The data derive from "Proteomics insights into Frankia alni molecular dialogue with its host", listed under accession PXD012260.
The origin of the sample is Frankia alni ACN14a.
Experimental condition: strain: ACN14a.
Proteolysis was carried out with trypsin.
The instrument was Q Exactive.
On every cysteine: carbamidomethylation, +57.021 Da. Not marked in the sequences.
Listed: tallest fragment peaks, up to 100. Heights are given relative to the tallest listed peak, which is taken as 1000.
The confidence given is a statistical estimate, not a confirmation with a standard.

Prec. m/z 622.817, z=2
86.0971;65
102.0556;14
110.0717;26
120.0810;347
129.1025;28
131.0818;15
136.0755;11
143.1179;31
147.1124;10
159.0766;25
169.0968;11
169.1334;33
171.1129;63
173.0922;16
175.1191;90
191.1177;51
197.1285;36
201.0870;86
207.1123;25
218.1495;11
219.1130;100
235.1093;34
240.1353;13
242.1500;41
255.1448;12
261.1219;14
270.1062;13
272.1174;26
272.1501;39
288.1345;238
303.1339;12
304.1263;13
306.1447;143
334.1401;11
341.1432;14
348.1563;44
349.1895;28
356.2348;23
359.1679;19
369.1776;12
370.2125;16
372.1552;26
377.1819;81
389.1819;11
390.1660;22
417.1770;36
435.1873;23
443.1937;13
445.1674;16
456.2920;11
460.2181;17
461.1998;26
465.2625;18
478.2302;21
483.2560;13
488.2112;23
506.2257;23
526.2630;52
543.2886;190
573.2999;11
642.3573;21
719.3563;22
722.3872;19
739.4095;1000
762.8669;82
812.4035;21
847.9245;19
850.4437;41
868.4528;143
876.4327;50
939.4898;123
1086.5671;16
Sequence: ASFAEPVPAAER
Confidence: 99%
Theoretical neutral mass: 1243.6197 Da | Intensity explained: 78% | Order not shown by the fragments: A1-S2, P8-E11
Peaks accounted for: y1 175.1191, y5 543.2886, y6 642.3573, y7 739.4095, y7²⁺ 370.2125, y8 868.4528, y9 939.4898, y10 1086.5671, b2 159.0766, b3 306.1447, b4 377.1819, b5 506.2257, y5-NH3 526.2630, y7-NH3 722.3872, y8-H2O 850.4437, b3-H2O 288.1345, b4-H2O 359.1679, b5-H2O 488.2112, a2 131.0818, a4 349.1895, a5 478.2302, internal PA 169.0968, internal PV-CO 169.1334, internal AE-CO 173.0922, internal FA-CO 191.1177, internal PV 197.1285, internal AE 201.0870, internal SF-CO 207.1123, internal FA 219.1130, internal SF 235.1093, internal PAA 240.1353, internal FAE 348.1563, internal PAAE 369.1776, internal SFAE 435.1873, Imm-E 102.0556, Imm-F 120.0810